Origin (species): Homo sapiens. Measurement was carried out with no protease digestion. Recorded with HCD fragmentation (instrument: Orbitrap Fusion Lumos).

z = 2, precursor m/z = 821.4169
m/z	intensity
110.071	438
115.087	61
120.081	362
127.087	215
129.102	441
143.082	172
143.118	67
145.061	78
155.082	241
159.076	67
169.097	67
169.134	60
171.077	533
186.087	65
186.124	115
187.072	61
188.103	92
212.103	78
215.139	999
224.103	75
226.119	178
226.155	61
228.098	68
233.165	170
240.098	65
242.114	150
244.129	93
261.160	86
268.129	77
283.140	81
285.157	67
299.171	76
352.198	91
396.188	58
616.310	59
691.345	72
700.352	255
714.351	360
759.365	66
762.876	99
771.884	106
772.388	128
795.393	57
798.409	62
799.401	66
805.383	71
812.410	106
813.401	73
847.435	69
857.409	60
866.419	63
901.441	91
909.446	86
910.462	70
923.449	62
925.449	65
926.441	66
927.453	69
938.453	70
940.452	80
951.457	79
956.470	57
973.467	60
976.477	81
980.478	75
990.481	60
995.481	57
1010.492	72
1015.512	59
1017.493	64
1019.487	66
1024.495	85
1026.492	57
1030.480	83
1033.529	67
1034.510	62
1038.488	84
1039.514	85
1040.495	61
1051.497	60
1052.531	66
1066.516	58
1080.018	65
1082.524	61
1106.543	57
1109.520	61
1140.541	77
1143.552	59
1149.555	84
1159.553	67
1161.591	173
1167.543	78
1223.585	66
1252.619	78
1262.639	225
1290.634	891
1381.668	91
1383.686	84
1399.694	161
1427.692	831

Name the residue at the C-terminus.
V, valine.

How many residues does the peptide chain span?
A total of 14 residues.

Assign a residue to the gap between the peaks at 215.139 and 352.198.
A residue mass of 137.059, that of histidine (H), matches the observed gap of 137.059.

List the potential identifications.
FLEEATRVSQEHPV 0.99

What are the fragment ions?
215.14 [y2] | 1290.63 [b11] | 1427.69 [b12] | 110.07 [immonium H] | 120.08 [immonium F] | 714.35 [b12 2+] | 1262.64 [a11] | 1161.59 [b10] | 233.17 [a2] | 1399.69 [a12] | 812.41 [precursor-H2O 2+] | 762.88 [b13 2+] | 352.20 [y3] | 1381.67 [y12] | 261.16 [b2] | 1252.62 [y11] | 691.35 [y12 2+] | 847.44 [b7] | 1033.53 [b9] | 1015.51 [b9-H2O] | 795.39 [y7]

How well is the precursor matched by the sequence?
Expected m/z 821.4152; deviation +2.1 ppm.